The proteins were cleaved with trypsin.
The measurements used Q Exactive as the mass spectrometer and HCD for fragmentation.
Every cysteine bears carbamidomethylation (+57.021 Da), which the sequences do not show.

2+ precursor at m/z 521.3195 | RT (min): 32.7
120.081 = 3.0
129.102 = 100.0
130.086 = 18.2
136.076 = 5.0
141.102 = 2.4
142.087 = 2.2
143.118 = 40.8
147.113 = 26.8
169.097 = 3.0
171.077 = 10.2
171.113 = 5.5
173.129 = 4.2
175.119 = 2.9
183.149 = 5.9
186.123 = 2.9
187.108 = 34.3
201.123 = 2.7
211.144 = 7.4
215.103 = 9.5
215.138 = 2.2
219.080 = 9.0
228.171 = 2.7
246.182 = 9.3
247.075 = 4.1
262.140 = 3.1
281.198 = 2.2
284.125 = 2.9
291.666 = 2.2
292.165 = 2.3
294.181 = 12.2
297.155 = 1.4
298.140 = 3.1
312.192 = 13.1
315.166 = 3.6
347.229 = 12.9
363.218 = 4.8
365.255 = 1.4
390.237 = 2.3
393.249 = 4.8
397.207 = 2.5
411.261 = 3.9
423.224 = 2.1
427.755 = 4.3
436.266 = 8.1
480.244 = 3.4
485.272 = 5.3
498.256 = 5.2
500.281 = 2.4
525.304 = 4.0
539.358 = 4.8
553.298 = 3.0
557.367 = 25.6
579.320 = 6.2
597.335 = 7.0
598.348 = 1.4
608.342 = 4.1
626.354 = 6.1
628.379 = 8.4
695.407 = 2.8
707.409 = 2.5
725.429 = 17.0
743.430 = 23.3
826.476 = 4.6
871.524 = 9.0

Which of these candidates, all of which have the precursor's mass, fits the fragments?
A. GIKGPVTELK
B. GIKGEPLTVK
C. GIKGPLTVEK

B fits best.

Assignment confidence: 0.99
Peak annotations:
129.102  y(1)-H2O
143.118  a(2)
147.113  y(1)
557.367  y(5)
743.430  y(7)
130.086  y(1)-NH3
312.192  int PLT
347.229  y(3)
294.181  int PLT-H2O
246.182  y(2)
871.524  y(8)
436.266  y(8)++
211.144  int PL
183.149  int PL-CO
171.113  b(2)
485.272  b(5)
539.358  y(5)-H2O
427.755  y(8)-NH3++
173.129  int TV-CO
411.261  int PLTV
315.166  int KGE
186.123  int KG
284.125  int GEP
695.407  b(7)
201.123  int TV
228.171  y(2)-H2O
397.207  int GEPL
215.138  int LT
281.198  b(3)-H2O
291.666  b(6)++
297.155  int KGE-H2O